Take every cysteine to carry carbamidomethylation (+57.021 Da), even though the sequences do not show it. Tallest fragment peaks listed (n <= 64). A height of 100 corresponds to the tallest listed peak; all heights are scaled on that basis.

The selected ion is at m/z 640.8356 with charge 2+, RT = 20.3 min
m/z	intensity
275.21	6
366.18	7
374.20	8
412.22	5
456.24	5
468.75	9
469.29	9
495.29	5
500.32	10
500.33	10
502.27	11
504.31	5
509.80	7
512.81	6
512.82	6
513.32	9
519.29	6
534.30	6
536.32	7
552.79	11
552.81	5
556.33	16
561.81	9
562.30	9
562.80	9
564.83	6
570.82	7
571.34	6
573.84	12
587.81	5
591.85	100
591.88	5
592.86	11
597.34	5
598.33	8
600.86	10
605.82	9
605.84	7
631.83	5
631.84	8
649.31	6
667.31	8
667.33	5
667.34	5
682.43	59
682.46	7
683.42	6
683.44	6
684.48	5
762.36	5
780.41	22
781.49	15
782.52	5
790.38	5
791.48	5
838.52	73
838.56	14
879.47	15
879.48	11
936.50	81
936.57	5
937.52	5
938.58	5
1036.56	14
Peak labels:
ion	m/z
y2	275.21
y4	500.32
y5	667.31
y6	780.41
y7	879.47
y8	936.50
y8²⁺	468.75
y10²⁺	561.81
y5-H2O	649.31
y6-H3PO4	682.43
y7-H3PO4	781.49
y8-H3PO4	838.52
y9-H3PO4²⁺	469.29
y10-H3PO4²⁺	512.81
y10-H2O²⁺	552.79
y11-H3PO4²⁺	556.33
b11-H3PO4	1036.56
prec-H3PO4²⁺	591.85
prec-H2O²⁺	631.83
Suggested sequence: ASSVGVLS[+79.9663]PQKK [very high, 99%]
Mods: phosphorylation on S8; Elemental formula: C52H94N15O20P; Monoisotopic mass: 1279.6537 Da; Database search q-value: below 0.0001; Protein: HMG domain-containing protein 4 (HMGXB4, Q9UGU5); Protein positions: 490-501

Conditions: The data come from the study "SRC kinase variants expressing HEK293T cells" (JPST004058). Origin (species): Homo sapiens. Experimental condition: strain: HEK293T; material: cell lysate; extract: TiO2 phosphopeptide enrichment. Cleaved with trypsin.